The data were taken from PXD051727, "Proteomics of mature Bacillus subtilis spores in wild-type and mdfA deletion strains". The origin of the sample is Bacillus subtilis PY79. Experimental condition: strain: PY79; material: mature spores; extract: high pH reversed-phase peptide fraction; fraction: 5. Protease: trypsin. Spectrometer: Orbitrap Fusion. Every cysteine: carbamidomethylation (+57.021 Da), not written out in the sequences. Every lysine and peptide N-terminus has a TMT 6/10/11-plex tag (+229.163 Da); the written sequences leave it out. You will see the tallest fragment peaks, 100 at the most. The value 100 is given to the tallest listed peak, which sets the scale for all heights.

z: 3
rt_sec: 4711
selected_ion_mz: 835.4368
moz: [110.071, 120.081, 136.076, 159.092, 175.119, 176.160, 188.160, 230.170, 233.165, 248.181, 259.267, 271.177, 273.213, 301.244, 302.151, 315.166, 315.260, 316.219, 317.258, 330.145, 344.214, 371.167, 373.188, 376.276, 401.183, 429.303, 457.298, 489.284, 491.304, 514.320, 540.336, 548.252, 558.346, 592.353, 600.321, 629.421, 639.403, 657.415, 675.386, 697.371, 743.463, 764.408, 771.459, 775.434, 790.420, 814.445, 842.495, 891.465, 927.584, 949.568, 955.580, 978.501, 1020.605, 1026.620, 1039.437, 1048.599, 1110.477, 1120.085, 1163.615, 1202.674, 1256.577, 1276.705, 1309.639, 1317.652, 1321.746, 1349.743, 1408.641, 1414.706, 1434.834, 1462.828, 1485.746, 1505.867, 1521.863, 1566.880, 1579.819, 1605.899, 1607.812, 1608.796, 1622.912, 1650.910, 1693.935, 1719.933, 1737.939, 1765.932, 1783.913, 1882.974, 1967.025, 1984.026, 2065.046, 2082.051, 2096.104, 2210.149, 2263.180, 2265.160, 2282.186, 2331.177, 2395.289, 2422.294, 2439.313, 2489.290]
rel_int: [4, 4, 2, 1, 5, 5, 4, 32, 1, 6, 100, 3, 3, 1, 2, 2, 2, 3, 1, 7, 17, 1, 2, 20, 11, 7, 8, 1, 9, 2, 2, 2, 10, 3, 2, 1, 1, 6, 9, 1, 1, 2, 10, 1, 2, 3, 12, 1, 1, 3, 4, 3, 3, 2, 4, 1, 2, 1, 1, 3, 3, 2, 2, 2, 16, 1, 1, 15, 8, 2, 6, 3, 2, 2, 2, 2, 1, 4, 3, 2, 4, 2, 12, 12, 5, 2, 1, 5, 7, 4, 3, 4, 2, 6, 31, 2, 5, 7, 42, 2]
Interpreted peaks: no ion series assigned
Possible peptides: unknown
Precursor neutral mass: 2503.289 Da